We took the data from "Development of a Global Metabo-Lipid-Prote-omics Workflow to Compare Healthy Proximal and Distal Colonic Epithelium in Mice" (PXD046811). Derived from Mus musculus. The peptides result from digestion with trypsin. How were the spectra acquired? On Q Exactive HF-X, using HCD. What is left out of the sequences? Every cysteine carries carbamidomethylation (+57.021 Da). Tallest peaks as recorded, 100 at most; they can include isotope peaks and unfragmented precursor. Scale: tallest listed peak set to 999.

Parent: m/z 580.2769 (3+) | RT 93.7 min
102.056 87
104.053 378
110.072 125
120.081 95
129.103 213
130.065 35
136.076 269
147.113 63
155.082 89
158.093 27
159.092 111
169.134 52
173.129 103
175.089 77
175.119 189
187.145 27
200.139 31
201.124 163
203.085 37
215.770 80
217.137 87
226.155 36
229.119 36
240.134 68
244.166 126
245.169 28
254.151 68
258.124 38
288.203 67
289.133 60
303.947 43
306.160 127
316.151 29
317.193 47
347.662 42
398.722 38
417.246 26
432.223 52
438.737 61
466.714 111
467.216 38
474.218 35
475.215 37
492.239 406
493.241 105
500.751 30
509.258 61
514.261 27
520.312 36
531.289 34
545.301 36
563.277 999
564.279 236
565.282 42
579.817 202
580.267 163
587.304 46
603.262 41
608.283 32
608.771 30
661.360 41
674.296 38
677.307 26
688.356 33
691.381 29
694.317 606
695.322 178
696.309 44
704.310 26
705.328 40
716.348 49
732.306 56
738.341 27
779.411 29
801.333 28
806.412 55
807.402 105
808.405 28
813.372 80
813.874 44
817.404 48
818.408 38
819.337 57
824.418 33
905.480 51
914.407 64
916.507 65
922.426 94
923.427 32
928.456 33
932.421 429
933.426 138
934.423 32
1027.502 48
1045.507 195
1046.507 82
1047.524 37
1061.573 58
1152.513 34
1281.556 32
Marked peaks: 175.119 (y1); 306.160 (y2); 492.239 (y3); 563.277 (y4); 694.317 (y5); 347.662 (y5++); 807.402 (y6); 922.426 (y7); 1152.513 (y9); 1281.556 (y10); 705.328 (y11++); 813.372 (y13++); 201.124 (b2); 587.304 (b5); 688.356 (b6); 932.421 (b8); 466.714 (b8++); 1045.507 (b9); 158.093 (y1-NH3); 289.133 (y2-NH3); 475.215 (y3-NH3); 914.407 (b8-H2O); 1027.502 (b9-H2O); 173.129 (a2); 175.089 (internal MA-CO); 203.085 (internal MA); 229.119 (internal DL); 258.124 (internal AW); 474.218 (internal SEKE); 102.056 (immonium E); 104.053 (immonium M); 159.092 (immonium W); 467.216 (b8++ 13C); 493.241 (y3 13C); 564.279 (y4 13C); 565.282 (y4 13C2); 695.322 (y5 13C); 808.405 (y6 13C); 813.874 (y13++ 13C); 923.427 (y7 13C); 933.426 (b8 13C); 934.423 (b8 13C2); 1046.507 (b9 13C)
Best match: LSEKETEDLMAWMR (99%)
Modifications: none
Calculated mass: 1737.8066 Da
Share of listed intensity explained: 63%
Bond coverage: 13 of 13
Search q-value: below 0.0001
From protein: Heat shock protein 75 kDa, mitochondrial (Trap1, Q9CQN1)
Protein positions: 576-589
Observed mass: 1737.809 Da